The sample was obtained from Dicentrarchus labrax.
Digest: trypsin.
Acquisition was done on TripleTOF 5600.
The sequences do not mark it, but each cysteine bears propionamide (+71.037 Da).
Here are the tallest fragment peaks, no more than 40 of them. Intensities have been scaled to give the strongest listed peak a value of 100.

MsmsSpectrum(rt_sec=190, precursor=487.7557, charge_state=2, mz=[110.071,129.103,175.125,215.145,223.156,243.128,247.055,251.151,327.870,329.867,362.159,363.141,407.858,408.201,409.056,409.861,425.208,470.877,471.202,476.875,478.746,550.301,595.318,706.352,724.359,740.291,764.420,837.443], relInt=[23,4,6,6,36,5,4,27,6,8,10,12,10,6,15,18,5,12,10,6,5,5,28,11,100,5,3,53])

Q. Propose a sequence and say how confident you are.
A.
#1 HLEGISYR 0.98

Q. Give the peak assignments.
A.
y3	425.208
y5	595.318
y6	724.359
y7	837.443
b2	251.151
b5	550.301
y6-H2O	706.352
a2	223.156
prec-H2O²⁺	478.746
imm(H)	110.071

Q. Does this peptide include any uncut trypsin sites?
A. Count: 0.

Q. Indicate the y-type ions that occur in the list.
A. y3, y5, y6 and y7.

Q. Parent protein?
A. Glycogen debranching enzyme (agla, A0A8C4DB78), residues 1217 to 1224.